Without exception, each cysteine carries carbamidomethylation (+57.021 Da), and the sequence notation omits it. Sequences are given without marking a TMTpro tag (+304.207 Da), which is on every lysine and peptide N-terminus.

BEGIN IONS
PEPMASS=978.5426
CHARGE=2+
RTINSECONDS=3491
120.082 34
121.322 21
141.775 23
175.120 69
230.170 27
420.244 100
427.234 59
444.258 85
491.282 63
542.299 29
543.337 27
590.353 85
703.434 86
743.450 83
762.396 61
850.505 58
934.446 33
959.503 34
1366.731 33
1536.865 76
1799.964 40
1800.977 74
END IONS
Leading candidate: DAVLFFSESLVPTAR
P(correct): 99%
Close rivals: n/a
PTMs: only the fixed ones
Molecular formula: C84[13C]7H143N19[15N]2O26
Calculated mass: 1955.0689 Da
Intensity explained: 71%
Bond coverage: 9 of 14
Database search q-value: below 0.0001
Source protein: Stalled ribosome sensor GCN1 (Gcn1, E9PVA8)
Precursor neutral mass: 1955.071 Da
Stretches of unproven order: F6-E8, S9-L10, P12-A14
Ions assigned: {"175.120": "y(1)", "444.258": "y(4)", "543.337": "y(5)", "743.450": "y(7)", "1366.731": "y(12)", "1536.865": "y(14)", "420.244": "b(1)", "491.282": "b(2)", "590.353": "b(3)", "703.434": "b(4)", "850.505": "b(5)", "427.234": "y(4)-NH3", "120.082": "imm F"}

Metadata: The specimen is from Mus musculus. Sample details: material: medial prefrontal cortex. The proteins were cleaved with trypsin. The data come from Orbitrap Fusion Lumos.